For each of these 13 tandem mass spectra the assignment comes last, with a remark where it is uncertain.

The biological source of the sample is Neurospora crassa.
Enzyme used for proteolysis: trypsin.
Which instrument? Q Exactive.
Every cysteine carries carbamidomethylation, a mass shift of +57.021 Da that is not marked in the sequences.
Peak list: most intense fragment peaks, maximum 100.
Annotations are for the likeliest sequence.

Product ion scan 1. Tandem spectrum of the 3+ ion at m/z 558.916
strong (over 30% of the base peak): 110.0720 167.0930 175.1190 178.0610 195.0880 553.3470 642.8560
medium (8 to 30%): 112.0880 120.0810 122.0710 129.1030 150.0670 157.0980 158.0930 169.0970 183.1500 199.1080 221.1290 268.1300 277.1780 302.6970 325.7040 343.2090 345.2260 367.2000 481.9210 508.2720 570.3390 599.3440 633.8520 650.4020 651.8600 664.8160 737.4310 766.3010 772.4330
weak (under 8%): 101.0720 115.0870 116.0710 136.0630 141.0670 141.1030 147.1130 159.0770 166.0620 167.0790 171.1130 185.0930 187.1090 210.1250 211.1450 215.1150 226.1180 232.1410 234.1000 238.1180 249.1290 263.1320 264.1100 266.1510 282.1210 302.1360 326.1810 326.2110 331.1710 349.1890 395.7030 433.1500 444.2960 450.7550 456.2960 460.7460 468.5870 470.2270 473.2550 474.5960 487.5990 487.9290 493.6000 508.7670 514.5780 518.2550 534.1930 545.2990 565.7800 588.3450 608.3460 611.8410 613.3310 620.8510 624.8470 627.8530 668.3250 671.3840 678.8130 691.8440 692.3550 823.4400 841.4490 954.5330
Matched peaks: Imm-H 110.0720; Imm-R-17 112.0880; y1-17 158.0930; a2 167.0930; y1 175.1190; b2 195.0880; y2-17 215.1150; y2 232.1410; b5^2 263.1320; b3-18 264.1100; b3 282.1210; int(SSR) 331.1710; y3 345.2260; y4 444.2960; y9-98^2 470.2270; y6-98 570.3390; y6 668.3250; y7-98 671.3840; y13-98^2 691.8440; y8-98 772.4330
Candidate sequences:
1) GHSSRLS[Phospho]TTGS[Phospho]VLGR | 0.35
2) GHSS[Phospho]RLSTTGS[Phospho]VLGR | 0.20
3) GHS[Phospho]SRLSTTGS[Phospho]VLGR | 0.15
4) GHSSRLS[Phospho]TT[Phospho]GSVLGR | 0.10

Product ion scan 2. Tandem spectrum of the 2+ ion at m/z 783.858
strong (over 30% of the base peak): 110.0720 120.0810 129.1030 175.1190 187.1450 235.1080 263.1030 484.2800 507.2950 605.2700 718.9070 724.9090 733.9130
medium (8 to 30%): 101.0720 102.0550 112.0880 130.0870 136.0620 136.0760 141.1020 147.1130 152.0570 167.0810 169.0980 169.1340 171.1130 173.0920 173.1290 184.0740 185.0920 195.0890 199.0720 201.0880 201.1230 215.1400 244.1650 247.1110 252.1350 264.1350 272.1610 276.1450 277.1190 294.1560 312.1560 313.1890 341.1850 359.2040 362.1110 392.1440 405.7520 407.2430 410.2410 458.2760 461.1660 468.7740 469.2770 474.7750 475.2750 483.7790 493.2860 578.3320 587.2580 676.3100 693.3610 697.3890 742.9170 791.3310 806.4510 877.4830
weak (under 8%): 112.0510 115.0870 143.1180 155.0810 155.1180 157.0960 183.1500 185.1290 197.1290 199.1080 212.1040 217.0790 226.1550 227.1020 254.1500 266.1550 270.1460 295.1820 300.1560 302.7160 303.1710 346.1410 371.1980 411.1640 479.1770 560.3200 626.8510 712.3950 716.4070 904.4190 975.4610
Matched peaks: Imm-E 102.0550; Imm-F 120.0810; y1-18 129.1030; y1-17 130.0870; y1 147.1130; y2-18 226.1550; a2 235.1080; y2 244.1650; int(SLA-18) 254.1500; b2 263.1030; int(SLA) 272.1610; int(ALD) 300.1560; y3-98 313.1890; int(PPS[Phospho]) 362.1110; b3 392.1440; y4-98 410.2410; y3 411.1640; b4-18 461.1660; b4 479.1770; y5-98 507.2950; y6-98 578.3320; y5-18 587.2580; y5 605.2700; y6 676.3100; y7-98 693.3610; y7 791.3310; y9-98 877.4830; y8 904.4190; y9 975.4610
Candidate sequences:
1) DFESLALDAPPS[Phospho]PK | 0.99

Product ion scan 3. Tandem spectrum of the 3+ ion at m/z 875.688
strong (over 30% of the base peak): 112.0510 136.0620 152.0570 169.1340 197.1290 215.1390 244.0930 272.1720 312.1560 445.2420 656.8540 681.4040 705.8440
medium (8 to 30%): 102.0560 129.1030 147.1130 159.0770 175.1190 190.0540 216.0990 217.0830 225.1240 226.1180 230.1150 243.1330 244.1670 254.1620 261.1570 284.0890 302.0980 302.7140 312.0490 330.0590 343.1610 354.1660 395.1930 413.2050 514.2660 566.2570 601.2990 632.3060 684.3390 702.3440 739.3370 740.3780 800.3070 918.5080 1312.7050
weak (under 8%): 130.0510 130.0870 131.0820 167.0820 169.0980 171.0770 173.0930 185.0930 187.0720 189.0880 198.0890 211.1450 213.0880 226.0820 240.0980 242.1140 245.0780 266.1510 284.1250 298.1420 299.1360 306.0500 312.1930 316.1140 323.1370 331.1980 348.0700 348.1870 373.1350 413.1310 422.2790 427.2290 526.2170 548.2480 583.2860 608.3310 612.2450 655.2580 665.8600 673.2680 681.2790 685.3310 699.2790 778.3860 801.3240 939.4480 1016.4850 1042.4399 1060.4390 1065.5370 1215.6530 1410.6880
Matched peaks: a1 102.0560; y1-18 129.1030; y1-17 130.0870; y2^2 131.0820; y1 147.1130; a2 215.1390; b2-18 225.1240; b2 243.1330; y2 261.1570; y3 348.1870; b3-18 354.1660; y4-18 427.2290; y4 445.2420; y5-98 514.2660; b5-18 526.2170; y6-98 601.2990; y5 612.2450; b6-18 655.2580; b6 673.2680; y6 699.2790; y7-98 702.3440; y7 800.3070; b8 801.3240; b11-18 1042.4399; b11 1060.4390
Candidate sequences:
1) ELEGDEAGTGTPVDT[Phospho]SSVTSS[Phospho]PSNK | 0.35
2) ELEGDEAGTGTPVDTSS[Phospho]VTSS[Phospho]PSNK | 0.25
3) ELEGDEAGTGTPVDTS[Phospho]SVTSS[Phospho]PSNK | 0.25

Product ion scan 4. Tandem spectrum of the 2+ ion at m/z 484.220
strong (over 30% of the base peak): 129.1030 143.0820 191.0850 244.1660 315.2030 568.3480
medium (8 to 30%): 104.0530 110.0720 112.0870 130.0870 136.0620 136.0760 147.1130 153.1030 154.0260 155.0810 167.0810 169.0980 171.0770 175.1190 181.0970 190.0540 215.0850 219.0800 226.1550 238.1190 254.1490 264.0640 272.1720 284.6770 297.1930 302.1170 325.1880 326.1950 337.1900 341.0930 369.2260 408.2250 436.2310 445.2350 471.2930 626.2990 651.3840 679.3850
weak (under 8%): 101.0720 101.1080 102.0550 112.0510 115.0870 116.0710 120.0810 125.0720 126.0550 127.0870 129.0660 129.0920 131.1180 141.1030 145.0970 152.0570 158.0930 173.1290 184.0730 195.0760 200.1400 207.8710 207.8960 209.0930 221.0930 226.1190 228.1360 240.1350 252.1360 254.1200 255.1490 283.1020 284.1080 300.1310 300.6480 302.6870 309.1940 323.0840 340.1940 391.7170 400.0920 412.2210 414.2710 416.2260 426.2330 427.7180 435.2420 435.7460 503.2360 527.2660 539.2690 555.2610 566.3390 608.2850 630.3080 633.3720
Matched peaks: Imm-K 101.1080; Imm-M 104.0530; y1-18 129.1030; y1-17 130.0870; y1 147.1130; a2 191.0850; b2 219.0800; y2-18 226.1550; int(GVA) 228.1360; y2 244.1660; int(PGV) 254.1490; y6^2 284.6770; y3-18 297.1930; b3-98 302.1170; y3 315.2030; int(PGVA) 325.1880; y7-98^2 326.1950; y8-98^2 391.7170; b3 400.0920; y4 414.2710; y5 471.2930; b6-98 555.2610; y6 568.3480; b7-98 626.2990; y7-98 651.3840
Candidate sequences:
1) SMT[Phospho]PGVAPK | 0.99

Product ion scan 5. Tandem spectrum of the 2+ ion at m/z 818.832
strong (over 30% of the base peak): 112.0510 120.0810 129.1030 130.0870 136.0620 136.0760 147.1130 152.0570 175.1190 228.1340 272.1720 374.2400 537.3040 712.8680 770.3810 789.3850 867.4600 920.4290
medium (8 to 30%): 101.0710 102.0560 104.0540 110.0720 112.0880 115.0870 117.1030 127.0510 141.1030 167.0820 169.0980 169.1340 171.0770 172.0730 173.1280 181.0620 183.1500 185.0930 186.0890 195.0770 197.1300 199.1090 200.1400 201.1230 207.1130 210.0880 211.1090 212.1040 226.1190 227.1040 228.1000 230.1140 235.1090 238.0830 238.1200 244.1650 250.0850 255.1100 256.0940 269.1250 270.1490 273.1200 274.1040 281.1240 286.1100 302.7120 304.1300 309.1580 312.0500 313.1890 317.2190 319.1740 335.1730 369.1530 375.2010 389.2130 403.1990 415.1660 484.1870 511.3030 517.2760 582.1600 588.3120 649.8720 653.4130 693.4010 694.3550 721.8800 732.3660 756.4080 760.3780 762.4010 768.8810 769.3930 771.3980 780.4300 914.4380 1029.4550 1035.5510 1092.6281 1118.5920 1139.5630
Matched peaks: a1 102.0560; Imm-M 104.0540; Imm-F 120.0810; y1-18 129.1030; y1-17 130.0870; y1 147.1130; y2-18 200.1400; y2-17 201.1230; y4 389.2130; y6 517.2760; y7 588.3120; y9 732.3660; y10 789.3850; y11 920.4290
Candidate sequences:
1) ESS[Phospho]FSVMGGSAGAGNAK | 0.35
2) ESSFS[Phospho]VMGGSAGAGNAK | 0.30
3) ES[Phospho]SFSVMGGSAGAGNAK | 0.20

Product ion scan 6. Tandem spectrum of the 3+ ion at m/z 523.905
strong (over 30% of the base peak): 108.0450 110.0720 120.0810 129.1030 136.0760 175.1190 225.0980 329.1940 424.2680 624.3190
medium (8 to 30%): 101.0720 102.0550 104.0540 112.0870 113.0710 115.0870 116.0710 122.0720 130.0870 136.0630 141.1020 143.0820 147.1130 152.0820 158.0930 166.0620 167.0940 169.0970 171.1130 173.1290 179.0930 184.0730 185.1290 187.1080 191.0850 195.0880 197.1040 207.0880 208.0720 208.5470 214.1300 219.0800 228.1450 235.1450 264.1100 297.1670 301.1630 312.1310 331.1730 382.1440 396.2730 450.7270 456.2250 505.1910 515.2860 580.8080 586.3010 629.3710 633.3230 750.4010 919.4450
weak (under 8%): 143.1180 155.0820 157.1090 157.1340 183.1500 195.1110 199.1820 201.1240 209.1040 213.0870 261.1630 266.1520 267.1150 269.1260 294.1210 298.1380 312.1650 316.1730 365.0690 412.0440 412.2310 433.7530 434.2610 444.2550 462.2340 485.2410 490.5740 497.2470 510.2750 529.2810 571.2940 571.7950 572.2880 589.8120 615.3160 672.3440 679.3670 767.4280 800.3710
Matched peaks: Imm-M 104.0540; Imm-H 110.0720; Imm-R-17 112.0870; Imm-Y 136.0760; y1-18 157.1090; y1-17 158.0930; y1 175.1190; a2 197.1040; b2-18 207.0880; b4-18^2 213.0870; y2-18 214.1300; b2 225.0980; b3-18 294.1210; b3 312.1310; y3-17 312.1650; y3 329.1940; int(SMY) 382.1440; y4-98 412.2310; y9-98^2 433.7530; y10-98^2 515.2860; y11-98^2 580.8080; y12-98^2 624.3190; y8-98 767.4280
Candidate sequences:
1) SHSMYVAGART[Phospho]PGR | 0.98

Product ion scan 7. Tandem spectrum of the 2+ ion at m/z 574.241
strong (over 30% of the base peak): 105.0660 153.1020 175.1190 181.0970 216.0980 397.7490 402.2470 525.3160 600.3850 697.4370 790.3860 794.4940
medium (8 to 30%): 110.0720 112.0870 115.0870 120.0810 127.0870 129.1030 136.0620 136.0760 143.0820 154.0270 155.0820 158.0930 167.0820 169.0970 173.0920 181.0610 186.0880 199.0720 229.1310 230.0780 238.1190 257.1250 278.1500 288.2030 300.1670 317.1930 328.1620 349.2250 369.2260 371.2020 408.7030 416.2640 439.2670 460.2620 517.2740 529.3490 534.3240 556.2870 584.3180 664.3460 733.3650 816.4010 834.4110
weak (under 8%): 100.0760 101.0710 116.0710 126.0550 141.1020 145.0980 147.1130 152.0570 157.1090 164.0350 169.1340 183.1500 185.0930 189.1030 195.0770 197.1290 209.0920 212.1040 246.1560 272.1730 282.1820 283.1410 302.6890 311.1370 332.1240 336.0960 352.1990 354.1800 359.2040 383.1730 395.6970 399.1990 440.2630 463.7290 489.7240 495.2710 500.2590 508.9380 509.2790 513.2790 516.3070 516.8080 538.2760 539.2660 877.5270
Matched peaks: Imm-Q 101.0710; Imm-R-17 112.0870; Imm-F 120.0810; y1-18 157.1090; y1-17 158.0930; y1 175.1190; b2-17 199.0720; b2 216.0980; y2 288.2030; y3 402.2470; y4 517.2740; y5 664.3460; y6-98 733.3650; y7-98 834.4110
Candidate sequences:
1) SQTS[Phospho]FDNLR | 0.90
2) SQT[Phospho]SFDNLR | 0.05

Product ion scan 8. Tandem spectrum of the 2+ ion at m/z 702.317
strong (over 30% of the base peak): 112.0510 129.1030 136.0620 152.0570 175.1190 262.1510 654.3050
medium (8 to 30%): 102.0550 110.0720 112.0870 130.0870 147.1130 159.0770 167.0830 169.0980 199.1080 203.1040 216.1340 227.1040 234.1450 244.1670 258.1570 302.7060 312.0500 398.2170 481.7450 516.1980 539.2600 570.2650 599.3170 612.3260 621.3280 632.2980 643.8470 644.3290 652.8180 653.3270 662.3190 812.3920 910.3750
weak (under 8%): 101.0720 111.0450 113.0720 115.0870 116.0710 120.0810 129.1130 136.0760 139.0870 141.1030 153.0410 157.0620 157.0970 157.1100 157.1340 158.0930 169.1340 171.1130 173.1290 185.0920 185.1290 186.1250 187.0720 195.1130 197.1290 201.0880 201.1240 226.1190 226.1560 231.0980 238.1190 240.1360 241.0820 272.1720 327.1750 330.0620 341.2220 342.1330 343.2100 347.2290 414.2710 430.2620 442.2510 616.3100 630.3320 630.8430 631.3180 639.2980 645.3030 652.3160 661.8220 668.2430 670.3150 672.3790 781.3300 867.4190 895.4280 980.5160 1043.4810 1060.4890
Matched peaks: Imm-Q 101.0720; Imm-E 102.0550; Imm-R-17 112.0870; y1-18 129.1030; a1 129.1130; y1-17 130.0870; y1 147.1130; y2-18 216.1340; y2 234.1450; b2 258.1570; b3-98 327.1750; y3 347.2290; b5-98 570.2650; precursor-98^2 653.3270; b5 668.2430; precursor-64^2 670.3150; b6 781.3300; b7-98 812.3920; b7 910.3750
Candidate sequences:
1) RTS[Phospho]QDLEM[Oxidation]LSK | 0.85

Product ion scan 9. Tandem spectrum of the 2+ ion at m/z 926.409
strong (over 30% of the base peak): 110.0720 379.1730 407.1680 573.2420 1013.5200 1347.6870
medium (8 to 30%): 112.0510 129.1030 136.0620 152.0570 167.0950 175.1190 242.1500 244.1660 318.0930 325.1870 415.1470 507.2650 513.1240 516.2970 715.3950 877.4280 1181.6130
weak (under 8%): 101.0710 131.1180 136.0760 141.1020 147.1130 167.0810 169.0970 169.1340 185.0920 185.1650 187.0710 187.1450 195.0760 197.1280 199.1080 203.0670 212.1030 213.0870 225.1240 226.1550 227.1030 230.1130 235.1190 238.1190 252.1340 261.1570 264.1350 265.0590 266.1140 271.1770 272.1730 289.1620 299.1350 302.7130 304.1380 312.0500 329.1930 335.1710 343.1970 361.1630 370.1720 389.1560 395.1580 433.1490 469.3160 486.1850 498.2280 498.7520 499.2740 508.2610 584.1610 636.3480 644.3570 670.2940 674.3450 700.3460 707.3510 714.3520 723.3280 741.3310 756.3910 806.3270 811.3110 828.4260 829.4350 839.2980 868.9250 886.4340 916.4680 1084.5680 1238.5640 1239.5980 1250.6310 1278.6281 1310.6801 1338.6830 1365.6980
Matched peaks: Imm-Q 101.0710; Imm-H 110.0720; int(PA-28) 141.1020; int(PA) 169.0970; y1 175.1190; a2 185.0920; b2-18 195.0760; b2 213.0870; int(HP) 235.1190; int(PS[Phospho]) 265.0590; y2-17 271.1770; int(PSN) 299.1350; int(APSN) 370.1720; a4 379.1730; b4-18 389.1560; b4 407.1680; int(PS[Phospho]PA) 433.1490; int(PSNAQ) 498.2280; y9-17^2 498.7520; y4-17 499.2740; y9^2 507.2650; y4 516.2970; b6-98 573.2420; y5 644.3570; b7-98 670.2940; y13-98^2 674.3450; y6 715.3950; y13^2 723.3280; b8-98 741.3310; y7 829.4350; precursor-98^2 877.4280; y8 916.4680; y9 1013.5200; y10 1084.5680; y11 1181.6130; b13-98 1238.5640; y12-98 1250.6310; y13-98 1347.6870
Candidate sequences:
1) [Gln->pyro-Glu]-QTGHPS[Phospho]PAPSNAQPMIR | 0.99

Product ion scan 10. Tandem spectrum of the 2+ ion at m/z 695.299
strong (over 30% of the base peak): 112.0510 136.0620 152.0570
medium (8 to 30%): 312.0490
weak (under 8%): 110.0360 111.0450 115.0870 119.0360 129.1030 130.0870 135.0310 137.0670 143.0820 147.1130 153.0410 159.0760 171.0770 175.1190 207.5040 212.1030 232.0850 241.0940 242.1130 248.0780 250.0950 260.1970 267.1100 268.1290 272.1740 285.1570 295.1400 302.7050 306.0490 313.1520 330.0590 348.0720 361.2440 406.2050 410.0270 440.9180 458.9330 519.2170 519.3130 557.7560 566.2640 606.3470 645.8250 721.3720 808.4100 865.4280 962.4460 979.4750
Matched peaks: a2 115.0870; y1-18 129.1030; y1-17 130.0870; b2 143.0820; y1 147.1130; b3-98 212.1030; y2 260.1970; b4-98 313.1520; y3 361.2440; y5 519.3130; y6 606.3470; y7 721.3720; y8 808.4100; y9 865.4280; y10-17 962.4460; y10 979.4750
Candidate sequences:
1) AAS[Phospho]TNGSDSSATLK | 0.75
2) AAST[Phospho]NGSDSSATLK | 0.15

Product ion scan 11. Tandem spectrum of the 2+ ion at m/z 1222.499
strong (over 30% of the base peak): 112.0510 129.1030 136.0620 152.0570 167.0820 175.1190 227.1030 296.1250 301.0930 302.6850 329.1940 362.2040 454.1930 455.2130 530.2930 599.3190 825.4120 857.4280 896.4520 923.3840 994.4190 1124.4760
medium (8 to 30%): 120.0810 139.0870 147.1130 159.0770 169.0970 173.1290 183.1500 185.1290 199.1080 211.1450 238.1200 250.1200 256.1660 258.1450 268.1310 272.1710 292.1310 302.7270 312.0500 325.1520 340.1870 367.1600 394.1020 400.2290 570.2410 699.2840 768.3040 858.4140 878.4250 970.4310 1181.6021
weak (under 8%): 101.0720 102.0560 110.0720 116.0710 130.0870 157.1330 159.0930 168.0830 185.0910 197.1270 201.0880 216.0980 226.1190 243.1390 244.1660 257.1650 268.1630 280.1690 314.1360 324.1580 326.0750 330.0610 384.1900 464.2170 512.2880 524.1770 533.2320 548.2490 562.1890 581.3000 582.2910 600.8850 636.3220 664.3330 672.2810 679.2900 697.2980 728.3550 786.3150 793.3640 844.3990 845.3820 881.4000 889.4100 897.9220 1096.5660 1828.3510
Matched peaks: Imm-Q 101.0720; Imm-E 102.0560; y1-18 129.1030; y1-17 130.0870; y1 147.1130; b2 159.0770; y2-17 258.1450; int(PEP) 324.1580; b4-98 325.1520; b3 326.0750; int(EPL) 340.1870; y3 362.2040; int(PASQ) 384.1900; int(S[Phospho]PE) 394.1020; b5-98 454.1930; int(PLED) 455.2130; y5-18 512.2880; y5 530.2930; int(PES[Phospho]PA) 562.1890; int(PLEDD) 570.2410; y6-98 599.3190; b7-98 664.3330; y6-18 679.2900; y6 697.2980; int(PLEDDE) 699.2840; y7-98 728.3550; b8-98 793.3640; y8-98 825.4120; y9-98 896.4520; y17-98^2 897.9220; y8 923.3840; y9 994.4190; y11-98 1096.5660
Candidate sequences:
1) SAS[Phospho]PEPLEDDESIAPES[Phospho]PASQK | 0.95

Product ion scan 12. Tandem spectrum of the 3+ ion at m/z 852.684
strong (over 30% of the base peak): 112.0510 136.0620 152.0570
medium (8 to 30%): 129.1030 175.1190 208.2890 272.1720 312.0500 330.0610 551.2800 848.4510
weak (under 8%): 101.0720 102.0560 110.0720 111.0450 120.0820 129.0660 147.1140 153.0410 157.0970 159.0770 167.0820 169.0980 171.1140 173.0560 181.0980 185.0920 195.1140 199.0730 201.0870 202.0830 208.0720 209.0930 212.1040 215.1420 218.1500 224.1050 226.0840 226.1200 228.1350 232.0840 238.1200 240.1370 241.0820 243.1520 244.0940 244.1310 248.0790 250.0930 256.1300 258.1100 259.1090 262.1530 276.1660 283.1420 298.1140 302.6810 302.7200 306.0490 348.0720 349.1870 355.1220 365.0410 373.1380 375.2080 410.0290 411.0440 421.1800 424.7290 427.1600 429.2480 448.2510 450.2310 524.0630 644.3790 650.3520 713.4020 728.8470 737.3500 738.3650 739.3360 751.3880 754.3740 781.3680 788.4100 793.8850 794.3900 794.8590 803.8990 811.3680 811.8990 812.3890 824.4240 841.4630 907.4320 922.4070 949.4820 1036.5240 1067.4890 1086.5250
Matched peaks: Imm-E 102.0560; b2 173.0560; y1 175.1190; b3-18 226.0840; b3 244.0940; y2 276.1660; b4-18 355.1220; b4 373.1380; y8^2 424.7290; y4 450.2310; y5 551.2800; y6 650.3520; y7 751.3880; y8 848.4510; y19-98^2 922.4070; y9 949.4820; y10 1036.5240
Candidate sequences:
1) DGAEIETS[Phospho]TPGGSGT[Phospho]STPTVTSSTR | 0.10
2) DGAEIETST[Phospho]PGGSGT[Phospho]STPTVTSSTR | 0.10
3) DGAEIETS[Phospho]T[Phospho]PGGSGTSTPTVTSSTR | 0.10
4) DGAEIET[Phospho]ST[Phospho]PGGSGTSTPTVTSSTR | 0.10

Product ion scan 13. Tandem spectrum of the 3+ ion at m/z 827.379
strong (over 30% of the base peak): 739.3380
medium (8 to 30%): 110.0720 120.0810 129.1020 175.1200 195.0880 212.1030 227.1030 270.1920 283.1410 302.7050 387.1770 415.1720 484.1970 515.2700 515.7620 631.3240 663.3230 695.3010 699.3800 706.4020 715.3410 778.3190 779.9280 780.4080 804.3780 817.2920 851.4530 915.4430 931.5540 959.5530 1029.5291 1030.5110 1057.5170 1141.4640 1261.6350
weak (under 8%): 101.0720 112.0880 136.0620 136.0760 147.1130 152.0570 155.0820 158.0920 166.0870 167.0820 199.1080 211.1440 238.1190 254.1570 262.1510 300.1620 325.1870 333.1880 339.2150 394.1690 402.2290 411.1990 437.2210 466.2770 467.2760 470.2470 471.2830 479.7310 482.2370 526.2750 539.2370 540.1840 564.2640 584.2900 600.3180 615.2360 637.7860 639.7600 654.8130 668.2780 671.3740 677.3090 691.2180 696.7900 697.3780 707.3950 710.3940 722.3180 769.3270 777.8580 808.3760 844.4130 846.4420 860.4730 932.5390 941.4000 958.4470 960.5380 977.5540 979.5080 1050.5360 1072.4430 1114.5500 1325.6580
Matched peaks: Imm-Q 101.0720; Imm-H 110.0720; Imm-R-17 112.0880; y1-17 158.0920; y1 175.1200; y2 262.1510; b2 270.1920; y3 333.1880; b3-98 339.2150; b4-98 467.2760; y4 470.2470; b9-98^2 479.7310; y5 584.2900; y12-64^2 631.3240; y12-17^2 654.8130; y12^2 663.3230; y6 697.3780; y7-64 780.4080; b7-98 804.3780; y7 844.4130; y8-64 851.4530; y8 915.4430; y18^2 958.4470; y9-64 979.5080; b10-98 1057.5170; y10 1114.5500; y12-64 1261.6350; y12 1325.6580
Candidate sequences:
1) RLS[Phospho]QVAS[Phospho]PGVPNAQAM[Oxidation]LNHASR | 0.99